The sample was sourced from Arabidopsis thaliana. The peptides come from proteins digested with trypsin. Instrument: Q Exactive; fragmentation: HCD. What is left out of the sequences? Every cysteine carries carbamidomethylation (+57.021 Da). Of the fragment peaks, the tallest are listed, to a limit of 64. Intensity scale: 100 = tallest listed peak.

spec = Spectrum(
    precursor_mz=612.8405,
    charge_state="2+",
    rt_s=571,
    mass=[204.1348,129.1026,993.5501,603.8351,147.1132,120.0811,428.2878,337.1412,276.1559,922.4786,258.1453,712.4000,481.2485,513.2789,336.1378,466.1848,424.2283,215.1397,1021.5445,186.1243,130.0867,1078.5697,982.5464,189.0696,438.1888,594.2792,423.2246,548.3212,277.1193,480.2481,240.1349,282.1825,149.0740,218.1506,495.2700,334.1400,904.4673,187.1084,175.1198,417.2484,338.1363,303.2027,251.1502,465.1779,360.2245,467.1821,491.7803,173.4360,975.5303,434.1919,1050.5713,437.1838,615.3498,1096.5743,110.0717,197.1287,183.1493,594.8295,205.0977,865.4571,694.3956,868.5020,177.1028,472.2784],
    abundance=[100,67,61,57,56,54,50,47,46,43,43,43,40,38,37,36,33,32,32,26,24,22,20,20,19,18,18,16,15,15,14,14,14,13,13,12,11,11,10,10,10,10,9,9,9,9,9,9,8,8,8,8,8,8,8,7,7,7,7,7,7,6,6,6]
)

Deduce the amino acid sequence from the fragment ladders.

A neutral mass of 1223.666 Da follows from the precursor at m/z 612.8405 with charge 2+.

For the y series, read from the C-terminus and start from water plus a proton (19.018):
y1 147.1132: +128.0954 = K
y2 204.1348: +57.0216 = G
y3 303.2027: +99.0679 = V
y4 360.2245: +57.0218 = G
y5 417.2484: +57.0239 = G
y7 615.3498: +198.1014 = a gap that could be P + T
y8 712.4000: +97.0502 = P
y9 868.5020: +156.1020 = R
y10 982.5464: +114.0444 = N
Beyond the last y ion, up to the whole peptide (MH+): 242.13 = a gap that could be E + L/I, or K + N

For the b series, read from the N-terminus and start from a proton (1.007):
b(n) 513.2789: +512.2716 = a gap that this step does not resolve
b(n) 865.4571: +352.1782 = a gap that this step does not resolve
b(n) 922.4786: +57.0215 = G
b(n) 1021.5445: +99.0659 = V
b(n) 1078.5697: +57.0252 = G
Last b ion to MH+ minus water: 128.09 = K

That gives [242.13]NRP[198.1014]GGVGK; these steps do not settle the rest.

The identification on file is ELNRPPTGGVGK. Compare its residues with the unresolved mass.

242.13 = EL (calculated 242.127)
198.1014 = PT (calculated 198.100)
The whole peptide comes to 1223.662 Da, against 1223.666 measured.

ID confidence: near certain, 99%
Peak labels:
147.11,y(1)
204.13,y(2)
303.20,y(3)
360.22,y(4)
417.25,y(5)
615.35,y(7)
712.40,y(8)
868.50,y(9)
982.55,y(10)
491.78,y(10)++
548.32,y(11)++
513.28,b(4)
865.46,b(8)
922.48,b(9)
1021.54,b(10)
1078.57,b(11)
129.10,y(1)-H2O
130.09,y(1)-NH3
186.12,y(2)-H2O
187.11,y(2)-NH3
694.40,y(8)-H2O
495.27,b(4)-H2O
424.23,b(8)-H2O++
904.47,b(9)-H2O
215.14,a(2)
993.55,a(10)
1050.57,a(11)
603.84,precursor-H2O++